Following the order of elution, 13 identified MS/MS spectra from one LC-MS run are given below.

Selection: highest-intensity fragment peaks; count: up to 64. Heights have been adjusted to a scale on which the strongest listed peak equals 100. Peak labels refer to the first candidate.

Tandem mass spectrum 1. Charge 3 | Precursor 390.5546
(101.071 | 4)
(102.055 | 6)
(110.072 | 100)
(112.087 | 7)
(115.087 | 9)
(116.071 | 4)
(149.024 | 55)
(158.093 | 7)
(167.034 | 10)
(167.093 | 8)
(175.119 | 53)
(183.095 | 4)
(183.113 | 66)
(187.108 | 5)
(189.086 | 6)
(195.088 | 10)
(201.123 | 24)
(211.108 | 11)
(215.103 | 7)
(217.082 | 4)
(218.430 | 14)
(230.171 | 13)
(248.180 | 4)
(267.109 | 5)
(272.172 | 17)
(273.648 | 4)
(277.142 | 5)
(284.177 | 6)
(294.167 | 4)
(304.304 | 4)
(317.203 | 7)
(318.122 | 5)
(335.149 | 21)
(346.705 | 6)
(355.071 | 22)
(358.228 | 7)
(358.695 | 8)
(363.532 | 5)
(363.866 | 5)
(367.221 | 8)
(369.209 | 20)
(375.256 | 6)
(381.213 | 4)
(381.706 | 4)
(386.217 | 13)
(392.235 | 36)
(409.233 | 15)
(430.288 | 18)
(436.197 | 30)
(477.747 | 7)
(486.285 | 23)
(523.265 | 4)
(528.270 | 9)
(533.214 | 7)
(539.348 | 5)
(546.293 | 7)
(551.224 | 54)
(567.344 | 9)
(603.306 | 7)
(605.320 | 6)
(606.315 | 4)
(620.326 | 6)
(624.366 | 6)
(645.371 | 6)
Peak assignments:
175.12,y1 +R
272.17,y2 +P
409.23,y3 +H
546.29,y4 +H
273.65,y4++
603.31,y5 +G
317.20,b1 +(+229.16)-S
430.29,b2 +L
567.34,b3 +H
284.18,b3++
624.37,b4 +G
381.21,b5++ +H
158.09,y1-NH3
539.35,a3
110.07,imm(H)
112.09,imm(R-NH3)
230.17,tag ion
Suggested sequence: (+229.16)-SLHGHHPR (prob. 99%)
Precursor error: +0.3 ppm | Matched intensity: 32%

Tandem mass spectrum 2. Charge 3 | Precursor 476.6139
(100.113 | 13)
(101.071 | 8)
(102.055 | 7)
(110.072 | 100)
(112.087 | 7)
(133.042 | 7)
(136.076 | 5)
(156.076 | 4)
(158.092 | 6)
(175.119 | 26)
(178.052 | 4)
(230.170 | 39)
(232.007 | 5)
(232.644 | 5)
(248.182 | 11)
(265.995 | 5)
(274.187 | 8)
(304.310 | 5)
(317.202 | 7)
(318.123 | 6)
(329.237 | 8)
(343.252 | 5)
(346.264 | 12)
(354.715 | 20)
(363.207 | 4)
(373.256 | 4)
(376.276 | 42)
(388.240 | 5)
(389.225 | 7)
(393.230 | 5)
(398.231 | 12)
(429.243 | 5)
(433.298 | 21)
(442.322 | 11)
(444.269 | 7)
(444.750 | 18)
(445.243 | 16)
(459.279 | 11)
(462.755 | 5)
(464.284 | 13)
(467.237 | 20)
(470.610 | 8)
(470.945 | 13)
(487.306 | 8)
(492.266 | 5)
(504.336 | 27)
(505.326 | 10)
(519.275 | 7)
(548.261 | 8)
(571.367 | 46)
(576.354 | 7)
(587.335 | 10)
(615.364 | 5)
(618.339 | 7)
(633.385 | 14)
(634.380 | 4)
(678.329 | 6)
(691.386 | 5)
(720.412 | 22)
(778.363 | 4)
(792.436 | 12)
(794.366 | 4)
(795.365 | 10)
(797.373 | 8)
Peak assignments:
376.28,y1 +K(+229.16)
504.34,y2 +Q
633.39,y3 +E
720.41,y4 +S
429.24,y5++ +H
343.25,b1 +(+229.16)-L
442.32,b2 +V
571.37,b3 +E
354.72,b4++ +H
398.23,b5++ +S
462.76,b6++ +E
487.31,y2-NH3
615.36,y3-H2O
389.23,b5-H2O++
470.61,parent-H2O+++
470.95,parent-NH3+++
101.07,imm(Q)
102.06,imm(E)
110.07,imm(H)
230.17,tag ion
Suggested sequence: (+229.16)-LVEHSEQK(+229.16) (prob. 99%)
Precursor error: +0.9 ppm | Matched intensity: 52%

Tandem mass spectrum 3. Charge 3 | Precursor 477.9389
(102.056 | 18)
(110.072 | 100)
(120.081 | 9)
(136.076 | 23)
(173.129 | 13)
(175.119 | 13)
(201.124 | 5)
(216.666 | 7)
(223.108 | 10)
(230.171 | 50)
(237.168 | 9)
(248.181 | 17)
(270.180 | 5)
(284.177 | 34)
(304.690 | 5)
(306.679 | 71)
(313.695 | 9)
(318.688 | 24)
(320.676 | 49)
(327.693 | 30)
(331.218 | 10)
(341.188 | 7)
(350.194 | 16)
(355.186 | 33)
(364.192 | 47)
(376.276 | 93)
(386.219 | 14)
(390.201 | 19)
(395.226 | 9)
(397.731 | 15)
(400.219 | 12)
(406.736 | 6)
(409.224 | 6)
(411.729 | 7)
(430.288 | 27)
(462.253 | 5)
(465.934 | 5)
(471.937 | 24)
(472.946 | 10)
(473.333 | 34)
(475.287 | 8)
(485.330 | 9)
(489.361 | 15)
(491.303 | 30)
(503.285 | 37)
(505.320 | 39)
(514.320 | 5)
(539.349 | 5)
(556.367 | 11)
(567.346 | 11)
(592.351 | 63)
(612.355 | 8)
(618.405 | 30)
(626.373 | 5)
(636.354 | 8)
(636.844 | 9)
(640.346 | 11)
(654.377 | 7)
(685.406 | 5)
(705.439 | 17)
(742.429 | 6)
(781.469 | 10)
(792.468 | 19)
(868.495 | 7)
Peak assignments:
376.28,y1 +K(+229.16)
491.30,y2 +D
592.35,y3 +T
705.44,y4 +L
792.47,y5 +S
390.20,b1 +(+229.16)-C(+57.02)
503.29,b2 +L
640.35,b3 +H
320.68,b3++
364.19,b4++ +S
355.19,b4-H2O++
411.73,b5-H2O++
462.25,b6-H2O++
475.29,a2
612.36,a3
471.94,parent-H2O+++
173.13,int SL-CO
201.12,int SL
110.07,imm(H)
230.17,tag ion
Suggested sequence: (+229.16)-C(+57.02)LHSLTDK(+229.16) (prob. 99%)
Precursor error: -0.6 ppm | Matched intensity: 50%
Probable second peptide in the scan: (+229.16)-LAAAEGSEPK(+229.16), charge 3, m/z 477.61; its peaks: y2 473.33, b3 485.33, b4 556.37, b5 685.41, b6 742.43

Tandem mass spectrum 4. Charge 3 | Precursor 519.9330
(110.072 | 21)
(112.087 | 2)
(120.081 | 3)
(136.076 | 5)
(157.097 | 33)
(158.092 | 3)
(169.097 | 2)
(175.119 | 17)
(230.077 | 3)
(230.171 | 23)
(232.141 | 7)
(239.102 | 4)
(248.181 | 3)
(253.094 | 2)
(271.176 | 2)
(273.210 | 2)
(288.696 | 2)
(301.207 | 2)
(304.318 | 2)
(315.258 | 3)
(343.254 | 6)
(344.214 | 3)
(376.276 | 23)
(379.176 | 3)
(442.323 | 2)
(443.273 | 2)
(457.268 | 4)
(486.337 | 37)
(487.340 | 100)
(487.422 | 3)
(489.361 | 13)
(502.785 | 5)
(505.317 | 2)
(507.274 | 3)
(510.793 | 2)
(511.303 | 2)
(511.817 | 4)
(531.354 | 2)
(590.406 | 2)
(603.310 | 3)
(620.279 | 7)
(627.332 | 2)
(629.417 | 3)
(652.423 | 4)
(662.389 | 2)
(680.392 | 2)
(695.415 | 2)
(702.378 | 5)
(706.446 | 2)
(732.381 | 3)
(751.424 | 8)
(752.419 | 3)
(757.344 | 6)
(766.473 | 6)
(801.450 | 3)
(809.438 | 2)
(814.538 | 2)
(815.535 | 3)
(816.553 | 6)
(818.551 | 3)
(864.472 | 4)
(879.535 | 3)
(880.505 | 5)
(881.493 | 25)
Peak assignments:
175.12,y1 +R
232.14,y2 +G
620.28,y5 +C(+57.02)LD
757.34,y6 +H
379.18,y6++
344.21,b1 +(+229.16)-N
443.27,b2 +V
603.31,b3 +C(+57.02)
702.38,b4 +V
801.45,b5 +V
158.09,y1-NH3
110.07,imm(H)
112.09,imm(R-NH3)
230.17,tag ion
Suggested sequence: (+229.16)-NVC(+57.02)VVHC(+57.02)LDGR (prob. 99%)
Precursor error: +1.1 ppm | Matched intensity: 22%

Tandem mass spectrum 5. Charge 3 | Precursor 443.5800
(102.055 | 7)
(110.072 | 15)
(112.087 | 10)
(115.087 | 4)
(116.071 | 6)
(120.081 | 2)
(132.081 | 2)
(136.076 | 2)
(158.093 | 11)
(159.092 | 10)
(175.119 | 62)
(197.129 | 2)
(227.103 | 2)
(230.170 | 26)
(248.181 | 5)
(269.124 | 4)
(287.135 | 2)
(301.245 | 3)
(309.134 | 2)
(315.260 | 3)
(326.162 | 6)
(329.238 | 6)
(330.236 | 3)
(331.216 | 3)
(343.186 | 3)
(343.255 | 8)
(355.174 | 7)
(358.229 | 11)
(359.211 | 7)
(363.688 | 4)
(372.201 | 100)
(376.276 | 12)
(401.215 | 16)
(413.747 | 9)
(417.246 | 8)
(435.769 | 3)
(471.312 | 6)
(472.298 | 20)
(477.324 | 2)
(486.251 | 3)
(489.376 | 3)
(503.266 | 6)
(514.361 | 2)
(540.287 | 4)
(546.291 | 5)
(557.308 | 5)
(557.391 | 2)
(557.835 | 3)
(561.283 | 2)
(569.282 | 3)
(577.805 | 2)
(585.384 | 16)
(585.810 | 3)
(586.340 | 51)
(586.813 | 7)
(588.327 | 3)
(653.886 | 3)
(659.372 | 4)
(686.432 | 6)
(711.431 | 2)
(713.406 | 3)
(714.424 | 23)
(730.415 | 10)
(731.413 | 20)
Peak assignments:
175.12,y1 +R
401.22,y3 +PE
372.20,y5++ +WR
486.25,y7++ +LD
358.23,b1 +(+229.16)-Q
471.31,b2 +L
586.34,b3 +D
158.09,y1-NH3
287.14,y2-NH3
540.29,y4-NH3
363.69,y5-NH3++
330.24,a1
227.10,int PE
343.19,int WR
569.28,int WRPE
102.06,imm(E)
112.09,imm(R-NH3)
159.09,imm(W)
230.17,tag ion
Suggested sequence: (+229.16)-QLDWRPER (prob. 99%)
Precursor error: -1.4 ppm | Matched intensity: 55%

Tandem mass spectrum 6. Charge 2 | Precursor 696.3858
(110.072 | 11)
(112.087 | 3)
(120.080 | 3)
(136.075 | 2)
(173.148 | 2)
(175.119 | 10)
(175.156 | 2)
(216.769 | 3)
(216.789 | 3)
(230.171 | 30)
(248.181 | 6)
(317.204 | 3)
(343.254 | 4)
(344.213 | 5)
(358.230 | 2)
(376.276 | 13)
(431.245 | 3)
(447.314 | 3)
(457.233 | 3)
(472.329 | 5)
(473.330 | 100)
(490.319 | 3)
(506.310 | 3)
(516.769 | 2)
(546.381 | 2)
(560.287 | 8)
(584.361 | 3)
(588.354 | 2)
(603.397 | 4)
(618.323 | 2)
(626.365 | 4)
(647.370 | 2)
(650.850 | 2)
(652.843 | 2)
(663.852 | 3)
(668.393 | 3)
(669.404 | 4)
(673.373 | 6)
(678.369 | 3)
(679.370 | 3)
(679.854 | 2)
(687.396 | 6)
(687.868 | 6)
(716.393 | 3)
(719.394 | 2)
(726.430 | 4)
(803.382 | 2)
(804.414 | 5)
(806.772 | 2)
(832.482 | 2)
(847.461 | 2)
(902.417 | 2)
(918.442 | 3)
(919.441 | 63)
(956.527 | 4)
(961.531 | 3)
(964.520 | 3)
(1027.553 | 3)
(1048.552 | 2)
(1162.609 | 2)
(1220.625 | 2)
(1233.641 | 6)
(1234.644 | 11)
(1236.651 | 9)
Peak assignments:
376.28,y1 +K(+229.16)
473.33,y2 +P
588.35,y3 +D
719.39,y4 +M
832.48,y5 +L
961.53,y6 +E
1048.55,y7 +S
344.21,b1 +(+229.16)-N
431.25,b2 +S
560.29,b3 +E
673.37,b4 +L
804.41,b5 +M
919.44,b6 +D
902.42,b6-NH3
687.87,parent-NH3++
230.17,tag ion
Suggested sequence: (+229.16)-NSELMDPK(+229.16) (prob. 99%)
Precursor error: +2.8 ppm | Matched intensity: 59%

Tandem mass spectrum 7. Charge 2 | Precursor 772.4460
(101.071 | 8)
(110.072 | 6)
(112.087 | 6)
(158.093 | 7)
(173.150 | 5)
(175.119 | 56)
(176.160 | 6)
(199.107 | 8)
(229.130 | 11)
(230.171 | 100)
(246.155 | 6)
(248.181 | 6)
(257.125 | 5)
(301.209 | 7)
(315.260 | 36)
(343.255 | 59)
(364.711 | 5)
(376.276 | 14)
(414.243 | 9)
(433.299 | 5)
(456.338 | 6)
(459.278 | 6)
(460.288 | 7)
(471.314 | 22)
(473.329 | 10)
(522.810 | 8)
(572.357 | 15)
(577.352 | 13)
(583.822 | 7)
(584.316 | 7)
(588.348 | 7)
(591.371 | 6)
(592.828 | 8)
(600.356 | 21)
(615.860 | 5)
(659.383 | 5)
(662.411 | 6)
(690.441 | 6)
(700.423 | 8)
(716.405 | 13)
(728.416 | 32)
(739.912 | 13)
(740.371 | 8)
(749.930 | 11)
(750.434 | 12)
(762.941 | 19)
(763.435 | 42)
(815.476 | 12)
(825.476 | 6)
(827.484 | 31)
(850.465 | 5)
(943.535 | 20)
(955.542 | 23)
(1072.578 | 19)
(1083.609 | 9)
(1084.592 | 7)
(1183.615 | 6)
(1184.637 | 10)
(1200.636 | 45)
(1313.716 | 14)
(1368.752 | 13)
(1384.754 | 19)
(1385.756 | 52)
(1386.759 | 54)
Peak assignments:
175.12,y1 +R
246.16,y2 +A
460.29,y4 +TL
588.35,y5 +Q
716.41,y6 +Q
815.48,y7 +V
943.54,y8 +Q
1072.58,y9 +E
1200.64,y10 +Q
343.26,b1 +(+229.16)-I
471.31,b2 +Q
600.36,b3 +E
728.42,b4 +Q
827.48,b5 +V
955.54,b6 +Q
1083.61,b7 +Q
158.09,y1-NH3
229.13,y2-NH3
1183.62,y10-NH3
315.26,a1
572.36,a3
700.42,a4
762.94,parent-H2O++
763.44,parent-NH3++
257.13,int QQ
101.07,imm(Q)
112.09,imm(R-NH3)
230.17,tag ion
Suggested sequence: (+229.16)-IQEQVQQTLAR selected as M+1 (prob. 90%)
Matched intensity: 62%

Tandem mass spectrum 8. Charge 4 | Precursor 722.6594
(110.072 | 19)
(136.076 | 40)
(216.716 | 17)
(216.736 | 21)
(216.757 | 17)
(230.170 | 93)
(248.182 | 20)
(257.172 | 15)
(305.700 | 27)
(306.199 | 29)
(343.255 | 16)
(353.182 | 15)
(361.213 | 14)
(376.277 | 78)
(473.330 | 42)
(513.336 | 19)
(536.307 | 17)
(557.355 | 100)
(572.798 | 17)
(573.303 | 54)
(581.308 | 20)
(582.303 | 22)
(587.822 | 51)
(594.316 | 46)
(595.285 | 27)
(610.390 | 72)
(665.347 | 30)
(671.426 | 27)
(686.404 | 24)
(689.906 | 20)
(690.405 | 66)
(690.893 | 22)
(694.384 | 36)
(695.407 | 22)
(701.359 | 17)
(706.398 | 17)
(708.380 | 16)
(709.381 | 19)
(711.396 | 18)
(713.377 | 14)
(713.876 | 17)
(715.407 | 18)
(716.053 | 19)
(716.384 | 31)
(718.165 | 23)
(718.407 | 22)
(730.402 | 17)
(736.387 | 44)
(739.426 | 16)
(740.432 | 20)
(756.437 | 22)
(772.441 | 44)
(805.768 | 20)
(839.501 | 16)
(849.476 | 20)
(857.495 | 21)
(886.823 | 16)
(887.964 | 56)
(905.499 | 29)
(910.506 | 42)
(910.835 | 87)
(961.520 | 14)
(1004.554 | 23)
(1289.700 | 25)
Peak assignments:
376.28,y1 +K(+229.16)
473.33,y2 +P
557.36,y6++
857.50,y12++
772.44,y15+++ +EK(+229.16)D
573.30,b3 +(+229.16)-DLD
587.82,b6++ +EK(+229.16)D
709.38,b9++ +TAA
887.96,b12++ +ELD
711.40,b13+++ +K(+229.16)
730.40,b14+++ +G
805.77,b16+++ +PE
739.43,y5-NH3
665.35,b8-NH3++
718.41,parent-NH3++++
230.17,tag ion
Suggested sequence: (+229.16)-DLDEK(+229.16)DTAAELDK(+229.16)GPEPK(+229.16) (prob. 90%)
Precursor error: +3.0 ppm | Matched intensity: 35%

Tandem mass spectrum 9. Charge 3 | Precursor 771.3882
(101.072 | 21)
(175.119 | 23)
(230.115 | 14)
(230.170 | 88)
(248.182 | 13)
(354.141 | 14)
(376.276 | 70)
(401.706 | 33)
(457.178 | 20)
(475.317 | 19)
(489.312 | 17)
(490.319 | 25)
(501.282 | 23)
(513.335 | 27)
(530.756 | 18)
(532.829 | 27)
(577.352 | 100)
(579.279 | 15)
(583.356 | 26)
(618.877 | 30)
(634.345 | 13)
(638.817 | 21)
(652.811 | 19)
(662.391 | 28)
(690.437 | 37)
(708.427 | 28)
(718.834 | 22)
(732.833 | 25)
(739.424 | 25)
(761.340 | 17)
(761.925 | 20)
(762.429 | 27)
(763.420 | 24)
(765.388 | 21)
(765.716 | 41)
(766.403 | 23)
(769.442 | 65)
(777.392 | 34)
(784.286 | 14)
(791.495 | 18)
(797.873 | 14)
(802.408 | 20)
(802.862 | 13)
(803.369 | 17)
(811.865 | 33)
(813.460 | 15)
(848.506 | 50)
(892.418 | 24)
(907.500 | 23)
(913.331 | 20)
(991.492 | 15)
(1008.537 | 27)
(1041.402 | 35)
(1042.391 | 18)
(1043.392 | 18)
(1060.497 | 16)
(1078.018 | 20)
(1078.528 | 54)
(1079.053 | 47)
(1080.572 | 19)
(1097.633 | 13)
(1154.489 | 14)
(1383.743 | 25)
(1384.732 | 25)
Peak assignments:
376.28,y1 +K(+229.16)
490.32,y2 +N
577.35,y3 +S
690.44,y4 +I
848.51,y6 +GT
1008.54,y7 +C(+57.02)
802.41,b4
401.71,b4++
1060.50,b7 +NSG
530.76,b7++
579.28,b8++ +P
652.81,b9++ +F
732.83,b10++ +C(+57.02)
761.34,b11++ +G
811.87,b12++ +T
802.86,b12-H2O++
765.39,parent-H2O+++
765.72,parent-NH3+++
230.17,tag ion
803.37,b12-H2O++ 13C
Suggested sequence: (+229.16)-RDWDNSGPFC(+57.02)GTISNK(+229.16) (prob. 99%)
Precursor error: +0.3 ppm | Matched intensity: 40%

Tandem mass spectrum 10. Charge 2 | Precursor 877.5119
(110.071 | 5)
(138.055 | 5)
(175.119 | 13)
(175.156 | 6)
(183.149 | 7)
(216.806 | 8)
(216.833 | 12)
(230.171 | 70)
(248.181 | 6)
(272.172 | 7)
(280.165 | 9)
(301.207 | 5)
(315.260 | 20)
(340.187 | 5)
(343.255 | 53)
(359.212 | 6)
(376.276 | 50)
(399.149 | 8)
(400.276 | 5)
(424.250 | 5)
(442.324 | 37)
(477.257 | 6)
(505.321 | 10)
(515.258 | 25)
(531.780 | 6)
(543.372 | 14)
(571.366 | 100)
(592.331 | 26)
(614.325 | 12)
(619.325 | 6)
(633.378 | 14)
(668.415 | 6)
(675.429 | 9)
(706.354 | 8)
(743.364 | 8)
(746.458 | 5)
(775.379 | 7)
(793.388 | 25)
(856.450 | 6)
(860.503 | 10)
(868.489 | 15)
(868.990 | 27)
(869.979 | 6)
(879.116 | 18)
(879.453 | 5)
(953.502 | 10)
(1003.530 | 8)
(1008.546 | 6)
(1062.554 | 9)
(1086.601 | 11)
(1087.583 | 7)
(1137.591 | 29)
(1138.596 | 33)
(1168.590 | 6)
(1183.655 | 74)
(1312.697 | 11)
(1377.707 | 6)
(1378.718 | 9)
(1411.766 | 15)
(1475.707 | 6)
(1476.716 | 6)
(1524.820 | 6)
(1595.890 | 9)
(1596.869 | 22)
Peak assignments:
376.28,y1 +K(+229.16)
505.32,y2 +E
633.38,y3 +Q
746.46,y4 +I
860.50,y5 +N
1086.60,y7 +PE
1183.66,y8 +P
592.33,y8++
1312.70,y9 +E
1411.77,y10 +V
343.26,b1 +(+229.16)-I
442.32,b2 +V
571.37,b3 +E
668.42,b4 +P
315.26,a1
543.37,a3
868.99,parent-NH3++
230.17,tag ion
Suggested sequence: (+229.16)-IVEPPENIQEK(+229.16) (prob. 99%)
Precursor error: +3.7 ppm | Matched intensity: 55%

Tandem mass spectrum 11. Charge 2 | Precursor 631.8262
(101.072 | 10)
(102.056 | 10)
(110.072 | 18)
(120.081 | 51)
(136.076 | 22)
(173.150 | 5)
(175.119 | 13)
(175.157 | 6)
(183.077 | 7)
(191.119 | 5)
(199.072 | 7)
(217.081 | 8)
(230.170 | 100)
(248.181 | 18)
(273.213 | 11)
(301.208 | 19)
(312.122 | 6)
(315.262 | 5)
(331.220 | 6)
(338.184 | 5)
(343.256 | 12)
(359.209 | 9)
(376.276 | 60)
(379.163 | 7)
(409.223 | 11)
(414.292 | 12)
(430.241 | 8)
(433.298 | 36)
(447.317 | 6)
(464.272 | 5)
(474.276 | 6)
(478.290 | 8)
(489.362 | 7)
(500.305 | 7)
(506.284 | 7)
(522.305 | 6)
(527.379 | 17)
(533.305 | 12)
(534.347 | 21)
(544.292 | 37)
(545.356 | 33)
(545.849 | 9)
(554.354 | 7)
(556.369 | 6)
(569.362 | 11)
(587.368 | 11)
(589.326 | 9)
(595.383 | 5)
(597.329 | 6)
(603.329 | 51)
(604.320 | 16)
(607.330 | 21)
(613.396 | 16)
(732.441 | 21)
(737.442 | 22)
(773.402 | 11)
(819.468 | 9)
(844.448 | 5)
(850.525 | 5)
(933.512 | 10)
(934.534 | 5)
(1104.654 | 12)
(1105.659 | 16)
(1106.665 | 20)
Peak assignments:
175.12,y1 +R
338.18,y2 +Y
409.22,y3 +A
522.31,y4 +L
732.44,y6 +PL
819.47,y7 +S
933.51,y8 +N
183.08,b2-H2O
312.12,b3-H2O
102.06,imm(E)
136.08,imm(Y)
Suggested sequence: (+42.01)-ASENSPLLAYR (prob. 90%)
Precursor error: +6.0 ppm | Matched intensity: 13%

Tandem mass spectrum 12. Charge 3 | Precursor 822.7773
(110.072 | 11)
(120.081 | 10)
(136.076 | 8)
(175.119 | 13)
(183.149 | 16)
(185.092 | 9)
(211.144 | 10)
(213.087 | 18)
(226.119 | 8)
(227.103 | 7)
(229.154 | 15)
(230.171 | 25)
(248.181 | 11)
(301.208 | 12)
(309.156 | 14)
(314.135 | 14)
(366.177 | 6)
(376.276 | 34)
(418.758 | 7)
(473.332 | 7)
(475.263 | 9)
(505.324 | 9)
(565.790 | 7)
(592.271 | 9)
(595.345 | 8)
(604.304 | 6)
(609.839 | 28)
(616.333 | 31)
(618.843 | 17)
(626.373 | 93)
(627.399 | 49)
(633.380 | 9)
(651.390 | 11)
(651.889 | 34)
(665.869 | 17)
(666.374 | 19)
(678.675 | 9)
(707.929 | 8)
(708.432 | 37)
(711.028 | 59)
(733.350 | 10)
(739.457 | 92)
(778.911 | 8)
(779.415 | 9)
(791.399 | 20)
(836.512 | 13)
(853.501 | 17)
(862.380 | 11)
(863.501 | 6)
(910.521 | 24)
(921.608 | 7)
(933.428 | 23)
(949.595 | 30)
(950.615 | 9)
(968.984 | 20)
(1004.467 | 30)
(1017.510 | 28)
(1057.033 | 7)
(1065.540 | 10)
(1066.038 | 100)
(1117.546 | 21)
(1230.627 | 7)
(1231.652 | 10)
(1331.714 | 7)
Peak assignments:
175.12,y1 +R
475.26,y4 +TQA
604.30,y5 +E
733.35,y6 +E
933.43,y8 +AE
1004.47,y9 +A
1117.55,y10 +L
1230.63,y11 +L
627.40,b5
853.50,b7 +PE
910.52,b8 +G
230.17,tag ion
Suggested sequence: (+229.16)-LVGGAPEGPQTLLAAEEETQAR (prob. 99%)
Precursor error: +5.5 ppm | Matched intensity: 19%
Probable second peptide in the scan: (+229.16)-APLDIPIPDPPPK(+229.16)DDEMETEQEK(+229.16), charge 4, m/z 823.69; its peaks: y1 376.28, b4 626.37, y3 633.38, b5 739.46, b6 836.51, b7 949.60

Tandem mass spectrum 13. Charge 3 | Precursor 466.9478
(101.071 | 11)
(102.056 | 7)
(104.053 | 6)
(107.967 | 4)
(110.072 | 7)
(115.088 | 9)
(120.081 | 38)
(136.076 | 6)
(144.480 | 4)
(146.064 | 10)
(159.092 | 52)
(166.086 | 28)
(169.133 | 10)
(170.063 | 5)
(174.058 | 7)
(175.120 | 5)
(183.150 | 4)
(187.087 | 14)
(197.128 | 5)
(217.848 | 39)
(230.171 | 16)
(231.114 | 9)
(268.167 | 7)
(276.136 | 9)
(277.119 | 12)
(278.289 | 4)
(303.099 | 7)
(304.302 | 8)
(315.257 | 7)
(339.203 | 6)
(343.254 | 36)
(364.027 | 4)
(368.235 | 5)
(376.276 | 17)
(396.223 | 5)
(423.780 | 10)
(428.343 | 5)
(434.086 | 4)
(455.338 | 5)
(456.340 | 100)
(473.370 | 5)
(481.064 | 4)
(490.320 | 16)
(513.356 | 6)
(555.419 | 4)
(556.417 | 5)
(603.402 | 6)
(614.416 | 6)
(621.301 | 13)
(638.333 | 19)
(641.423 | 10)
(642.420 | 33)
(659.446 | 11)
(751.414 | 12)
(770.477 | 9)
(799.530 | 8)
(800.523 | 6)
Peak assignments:
376.28,y1 +K(+229.16)
490.32,y2 +N
603.40,y3 +I
799.53,y5 +PV
513.36,y7++ +LI
174.06,b1 +(+42.01)-M
303.10,b2 +E
146.06,a1
102.06,imm(E)
104.05,imm(M)
230.17,tag ion
Suggested sequence: (+42.01)-MEALIPVINK(+229.16) (prob. 90%)
Precursor error: +4.3 ppm | Matched intensity: 14%

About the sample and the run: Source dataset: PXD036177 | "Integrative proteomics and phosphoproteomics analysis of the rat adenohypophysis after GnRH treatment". The sample was obtained from Rattus norvegicus. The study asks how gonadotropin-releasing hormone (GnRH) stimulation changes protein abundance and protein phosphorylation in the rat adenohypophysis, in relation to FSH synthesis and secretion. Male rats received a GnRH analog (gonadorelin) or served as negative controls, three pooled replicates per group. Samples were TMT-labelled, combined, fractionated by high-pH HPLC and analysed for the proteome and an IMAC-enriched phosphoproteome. The sample: material: adenohypophysis; multiplexed conditions: negative control and GnRH (gonadorelin) treated. Proteins were cut into peptides with trypsin. Measured on Q Exactive HF (HCD).